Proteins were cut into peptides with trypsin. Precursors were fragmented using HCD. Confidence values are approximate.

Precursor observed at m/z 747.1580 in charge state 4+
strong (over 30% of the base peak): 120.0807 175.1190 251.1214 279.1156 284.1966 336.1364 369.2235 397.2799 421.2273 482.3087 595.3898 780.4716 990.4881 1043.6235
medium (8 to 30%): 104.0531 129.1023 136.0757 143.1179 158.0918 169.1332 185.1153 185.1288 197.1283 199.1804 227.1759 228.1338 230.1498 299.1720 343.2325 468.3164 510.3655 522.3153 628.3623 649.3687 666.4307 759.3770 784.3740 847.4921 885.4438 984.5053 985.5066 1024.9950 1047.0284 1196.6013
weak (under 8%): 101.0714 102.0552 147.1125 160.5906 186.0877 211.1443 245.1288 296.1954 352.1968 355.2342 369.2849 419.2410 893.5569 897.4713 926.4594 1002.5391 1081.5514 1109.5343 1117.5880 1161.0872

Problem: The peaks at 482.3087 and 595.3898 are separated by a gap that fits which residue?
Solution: The interval measures 113.0811 and matches leucine or isoleucine (L/I), residue mass 113.0841.

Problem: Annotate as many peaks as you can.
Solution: 175.1190 is y1 +R, 369.2235 is y3 +PP, 185.1153 is y3++, 482.3087 is y4 +L, 595.3898 is y5 +I, 666.4307 is y6 +A, 780.4716 is y7 +N, 893.5569 is y8 +L, 230.1498 is b2 +TK, 343.2325 is b3 +L, 628.3623 is b6 +PST, 885.4438 is b8 +PC[Carbamidomethyl], 984.5053 is b9 +V, 1081.5514 is b10 +P, 1196.6013 is b11 +D, 990.4881 is b18++, 1047.0284 is b19++ +I, 158.0918 is y1-NH3, 352.1968 is y3-NH3, 169.1332 is int VP-CO, 185.1288 is int AI, 186.0877 is int NA, 197.1283 is int VP, 199.1804 is int IL-CO, 211.1443 is int LP, 227.1759 is int IL, 228.1338 is int LN, 299.1720 is int LNA, 101.0714 is immonium Q, 102.0552 is immonium E, 985.5066 is b9 isotope

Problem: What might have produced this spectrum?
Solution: TKLPSTPC[Carbamidomethyl]VPDPTKQAEEILNAILPPR
Posterior probability: 0.99
Not ruled out: -

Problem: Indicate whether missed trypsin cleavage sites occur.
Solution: The enzyme failed to cut after K2 and K14, giving a count of 2.

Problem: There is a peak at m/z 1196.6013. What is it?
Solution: The annotation at m/z 1196.6013 is b11, which stands for the first 11 residues (TKLPSTPCVPD), charge 1+.

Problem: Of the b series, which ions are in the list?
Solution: b2, b3, b6, b8, b9, b10, b11, b18 and b19.